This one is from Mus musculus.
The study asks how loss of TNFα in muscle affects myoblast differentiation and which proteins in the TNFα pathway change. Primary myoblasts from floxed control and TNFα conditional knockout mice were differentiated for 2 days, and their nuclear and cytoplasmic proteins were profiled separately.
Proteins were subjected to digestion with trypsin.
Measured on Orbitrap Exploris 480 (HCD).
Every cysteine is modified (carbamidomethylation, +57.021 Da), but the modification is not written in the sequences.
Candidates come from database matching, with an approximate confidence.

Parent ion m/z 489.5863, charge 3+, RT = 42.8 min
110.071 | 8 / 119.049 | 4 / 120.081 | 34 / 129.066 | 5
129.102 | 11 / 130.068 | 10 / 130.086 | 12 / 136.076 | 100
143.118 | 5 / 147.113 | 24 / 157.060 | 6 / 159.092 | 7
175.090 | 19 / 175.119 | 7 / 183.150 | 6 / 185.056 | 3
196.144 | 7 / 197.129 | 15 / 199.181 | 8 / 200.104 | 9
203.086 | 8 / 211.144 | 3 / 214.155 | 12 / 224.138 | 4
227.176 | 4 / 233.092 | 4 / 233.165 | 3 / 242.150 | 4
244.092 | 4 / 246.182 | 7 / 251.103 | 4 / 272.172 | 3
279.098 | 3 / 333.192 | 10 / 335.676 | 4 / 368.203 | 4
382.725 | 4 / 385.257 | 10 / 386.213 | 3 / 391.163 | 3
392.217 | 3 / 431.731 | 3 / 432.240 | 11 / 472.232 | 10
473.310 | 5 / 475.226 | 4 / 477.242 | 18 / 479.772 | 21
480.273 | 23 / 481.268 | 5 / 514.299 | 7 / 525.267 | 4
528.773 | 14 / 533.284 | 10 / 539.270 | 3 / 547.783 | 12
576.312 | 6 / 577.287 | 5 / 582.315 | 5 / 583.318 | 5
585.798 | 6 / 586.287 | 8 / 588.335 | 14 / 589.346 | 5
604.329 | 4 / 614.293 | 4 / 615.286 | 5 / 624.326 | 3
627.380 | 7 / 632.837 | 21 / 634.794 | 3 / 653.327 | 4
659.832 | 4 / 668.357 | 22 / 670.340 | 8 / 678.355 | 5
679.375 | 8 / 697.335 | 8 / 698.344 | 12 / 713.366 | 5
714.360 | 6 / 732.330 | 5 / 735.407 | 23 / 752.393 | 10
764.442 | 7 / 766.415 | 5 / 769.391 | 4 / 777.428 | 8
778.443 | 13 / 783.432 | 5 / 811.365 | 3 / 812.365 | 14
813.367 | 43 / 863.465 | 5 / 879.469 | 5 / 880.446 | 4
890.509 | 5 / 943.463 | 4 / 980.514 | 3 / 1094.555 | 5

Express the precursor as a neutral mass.
The expression (m/z − 1.00728) × 3 evaluates to 1465.737 Da.

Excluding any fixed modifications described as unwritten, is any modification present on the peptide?
None to report.

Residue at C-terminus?
R (arginine).

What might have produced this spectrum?
MAGINTDHLEPLR, 0.99

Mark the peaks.
y1 +R 175.12; y3 +PL 385.26; y4 +E 514.30; y5 +L 627.38; y6 +H 764.44; y6++ 382.73; y7 +D 879.47; y8 +T 980.51; y9 +N 1094.56; y9++ 547.78; y10++ +I 604.33; y11++ +G 632.84; y12++ +A 668.36; b2 +MA 203.09; y7-NH3++ 431.73; y9-NH3++ 539.27; y11-NH3++ 624.33; y12-NH3++ 659.83; a2 175.09; imm. H 110.07

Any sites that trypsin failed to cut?
No site was missed.

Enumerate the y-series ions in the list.
y1, y3, y4, y5, y6, y7, y8, y9, y10, y11 and y12.

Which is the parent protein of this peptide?
Piezo-type mechanosensitive ion channel component 1 (Piezo1, E2JF22), residues 1122 to 1134; number of other genes with the same peptide: 1.